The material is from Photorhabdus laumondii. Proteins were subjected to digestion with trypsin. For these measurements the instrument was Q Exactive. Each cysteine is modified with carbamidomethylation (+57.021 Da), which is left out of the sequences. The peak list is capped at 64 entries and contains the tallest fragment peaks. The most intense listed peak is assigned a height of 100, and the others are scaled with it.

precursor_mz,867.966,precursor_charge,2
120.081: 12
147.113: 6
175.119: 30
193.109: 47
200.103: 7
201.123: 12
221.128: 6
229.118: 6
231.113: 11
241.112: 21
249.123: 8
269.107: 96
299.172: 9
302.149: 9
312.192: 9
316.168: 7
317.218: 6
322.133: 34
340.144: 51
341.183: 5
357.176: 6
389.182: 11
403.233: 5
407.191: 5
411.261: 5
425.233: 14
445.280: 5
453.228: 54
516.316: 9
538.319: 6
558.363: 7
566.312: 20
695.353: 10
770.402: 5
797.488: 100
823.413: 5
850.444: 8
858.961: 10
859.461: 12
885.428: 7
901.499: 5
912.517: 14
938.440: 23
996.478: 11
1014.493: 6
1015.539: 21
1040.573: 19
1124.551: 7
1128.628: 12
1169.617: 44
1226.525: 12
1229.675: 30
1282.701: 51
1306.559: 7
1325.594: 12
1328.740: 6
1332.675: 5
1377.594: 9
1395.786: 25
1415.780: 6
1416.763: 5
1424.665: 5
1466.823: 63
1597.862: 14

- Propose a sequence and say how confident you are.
  HMAIIEQDPAILLDR
Conf.: secure

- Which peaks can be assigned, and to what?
    175.119 y(1)
  201.123 internal LD-CO
  229.118 internal LD
  241.112 a(2)
  269.107 b(2)
  316.168 internal MAI
  322.133 b(3)-H2O
  340.144 b(3)
  403.233 y(3)
  425.233 a(4)
  453.228 b(4)
  516.316 y(4)
  538.319 a(5)
  566.312 b(5)
  695.353 b(6)
  797.488 y(7)
  823.413 b(7)
  858.961 p-H2O++
  859.461 p-H2O++ M+1
  912.517 y(8)
  938.440 b(8)
  1040.573 y(9)
  1169.617 y(10)
  1282.701 y(11)
  1395.786 y(12)
  1466.823 y(13)
  1597.862 y(14)

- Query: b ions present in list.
  b2, b3, b4, b5, b6, b7 and b8.